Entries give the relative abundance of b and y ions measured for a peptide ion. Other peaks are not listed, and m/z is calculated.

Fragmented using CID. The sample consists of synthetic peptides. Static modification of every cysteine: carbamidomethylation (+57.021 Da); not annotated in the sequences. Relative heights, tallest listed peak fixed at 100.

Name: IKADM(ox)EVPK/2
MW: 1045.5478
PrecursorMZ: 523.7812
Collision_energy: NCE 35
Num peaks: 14
242.186 12 b(2)
244.166 27 y(2)
313.223 3 b(3)
343.234 8 y(3)
428.250 11 b(4)
467.239 45 y(8) 2+
472.277 3 y(4)
619.312 14 y(5)
704.328 8 b(6)
734.339 9 y(6)
803.397 50 b(7)
805.376 100 y(7)
900.450 1 b(8)
933.471 2 y(8)

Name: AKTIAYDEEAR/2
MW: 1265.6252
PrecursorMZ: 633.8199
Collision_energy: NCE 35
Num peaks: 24
200.139 18 b(2)
246.156 15 y(2)
301.187 7 b(3)
310.138 1 y(5) 2+
324.689 1 b(6) 2+
375.199 6 y(3)
391.669 4 y(6) 2+
414.271 19 b(4)
485.308 16 b(5)
504.241 21 y(4)
511.245 1 b(9) 2+
534.254 3 y(9) 2+
546.764 4 b(10) 2+
598.301 16 y(10) 2+
619.268 25 y(5)
648.372 9 b(6)
763.398 14 b(7)
782.332 72 y(6)
853.369 90 y(7)
892.441 3 b(8)
966.453 45 y(8)
1021.484 21 b(9)
1067.500 100 y(9)
1092.521 1 b(10)

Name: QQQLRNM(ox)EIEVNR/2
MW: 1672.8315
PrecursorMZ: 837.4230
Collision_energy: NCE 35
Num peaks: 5
388.230 100 y(3)
630.357 100 y(5)
773.394 100 y(12) 2+
1044.489 100 b(8)
1286.616 50 b(10)

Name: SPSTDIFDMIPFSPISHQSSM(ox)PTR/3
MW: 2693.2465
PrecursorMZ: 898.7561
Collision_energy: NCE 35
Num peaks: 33
373.172 5 b(4)
488.199 9 b(5)
523.738 3 y(9) 2+
601.283 10 b(6)
607.287 2 y(5)
628.806 7 y(11) 2+
672.322 10 y(12) 2+
694.319 7 y(6)
745.856 3 y(13) 2+
748.351 7 b(7)
794.383 100 y(14) 2+
822.377 16 y(7)
850.925 31 y(15) 2+
863.378 14 b(8)
916.445 22 y(16) 2+
936.945 2 b(17) 2+
959.436 5 y(8)
973.959 48 y(17) 2+
994.419 10 b(9)
1046.468 5 y(9)
1047.493 98 y(18) 2+
1104.035 31 y(19) 2+
1107.503 24 b(10)
1159.552 2 y(10)
1161.525 29 b(21) 2+
1210.051 2 b(22) 2+
1212.072 19 y(21) 2+
1255.588 24 y(22) 2+
1256.605 16 y(11)
1260.575 2 b(23) 2+
1343.637 2 y(12)
1438.656 2 b(13)
1587.758 7 y(14)

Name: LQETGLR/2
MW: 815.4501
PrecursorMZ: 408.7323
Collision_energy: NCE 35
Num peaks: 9
175.119 2 y(1)
242.150 42 b(2)
345.224 5 y(3)
352.190 8 y(6) 2+
371.193 8 b(3)
446.272 14 y(4)
472.240 2 b(4)
575.315 100 y(5)
703.373 4 y(6)

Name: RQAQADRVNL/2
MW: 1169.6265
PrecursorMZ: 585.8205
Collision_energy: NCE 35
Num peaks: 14
246.145 2 y(2)
285.167 4 b(2)
413.718 22 b(7) 2+
463.252 11 b(8) 2+
484.263 9 b(4)
501.314 54 y(4)
520.273 100 b(9) 2+
555.300 7 b(5)
616.341 4 y(5)
670.327 59 b(6)
687.378 4 y(6)
815.437 7 y(7)
886.474 7 y(8)
1014.533 11 y(9)

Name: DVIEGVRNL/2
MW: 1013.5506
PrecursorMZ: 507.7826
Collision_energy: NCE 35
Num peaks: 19
215.103 48 b(2)
246.145 12 y(2)
279.672 4 y(5) 2+
328.187 36 b(3)
344.193 1 y(6) 2+
385.214 3 b(7) 2+
400.735 100 y(7) 2+
402.246 73 y(3)
442.235 31 b(8) 2+
450.269 4 y(8) 2+
457.229 47 b(4)
501.314 16 y(4)
514.251 3 b(5)
558.336 95 y(5)
613.319 39 b(6)
687.378 91 y(6)
769.420 27 b(7)
800.462 52 y(7)
883.463 12 b(8)

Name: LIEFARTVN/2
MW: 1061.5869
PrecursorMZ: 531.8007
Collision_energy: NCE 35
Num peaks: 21
227.175 26 b(2)
232.129 3 y(2)
245.143 3 y(4) 2+
333.177 2 y(3)
354.195 2 y(6) 2+
356.218 16 b(3)
365.716 2 b(6) 2+
416.240 4 b(7) 2+
418.717 10 y(7) 2+
465.774 27 b(8) 2+
475.259 8 y(8) 2+
489.278 17 y(4)
503.286 12 b(4)
560.315 17 y(5)
574.324 9 b(5)
707.383 40 y(6)
730.425 8 b(6)
831.472 6 b(7)
836.426 100 y(7)
930.541 65 b(8)
949.510 2 y(8)

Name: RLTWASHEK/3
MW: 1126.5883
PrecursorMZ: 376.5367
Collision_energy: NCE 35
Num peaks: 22
147.113 3 y(1)
186.124 1 b(3) 2+
207.111 4 y(3) 2+
250.627 14 y(4) 2+
270.192 17 b(2)
276.155 6 y(2)
279.163 10 b(4) 2+
286.145 17 y(5) 2+
314.682 3 b(5) 2+
358.198 11 b(6) 2+
371.240 39 b(3)
413.214 100 y(3)
426.727 12 b(7) 2+
429.709 3 y(7) 2+
486.251 1 y(8) 2+
491.249 33 b(8) 2+
500.246 97 y(4)
557.319 71 b(4)
571.283 39 y(5)
628.357 11 b(5)
715.389 4 b(6)
757.363 3 y(6)